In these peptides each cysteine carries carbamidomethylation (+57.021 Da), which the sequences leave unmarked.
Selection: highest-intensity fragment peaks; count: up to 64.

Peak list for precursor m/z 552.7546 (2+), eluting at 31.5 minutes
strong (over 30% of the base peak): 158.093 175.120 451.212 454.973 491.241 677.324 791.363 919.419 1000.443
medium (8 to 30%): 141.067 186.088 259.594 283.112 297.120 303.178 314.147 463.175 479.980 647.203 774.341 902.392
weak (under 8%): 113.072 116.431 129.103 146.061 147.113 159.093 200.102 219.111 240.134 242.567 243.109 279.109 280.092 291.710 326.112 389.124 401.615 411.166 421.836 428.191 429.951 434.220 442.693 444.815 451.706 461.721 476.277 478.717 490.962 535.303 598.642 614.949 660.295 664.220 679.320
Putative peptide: NAQNWGMQR (confidence 99%)
Mods: none; Calculated monoisotopic mass: 1103.4931 Da; Explained intensity: 64%; Source protein: Bifunctional 3'-phosphoadenosine 5'-phosphosulfate synthase 1 (PAPSS1, O43252); Species: Homo sapiens; Observed mass: 1103.495 Da; Order not fixed by the main ion series: N1-A2
Peak identities:
- 158.093: a2
- 159.093: imm W
- 175.120: y1
- 186.088: b2
- 200.102: int(AQ)
- 243.109: int(QN)
- 297.120: b3-NH3
- 303.178: y2
- 314.147: b3
- 411.166: b4-NH3
- 428.191: b4
- 434.220: y3
- 451.706: y7-NH3²⁺
- 491.241: y4
- 660.295: y5-NH3
- 677.324: y5
- 774.341: y6-NH3
- 791.363: y6
- 902.392: y7-NH3
- 919.419: y7

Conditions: The biological material was derived from Homo sapiens. The peptide ions were fragmented by HCD.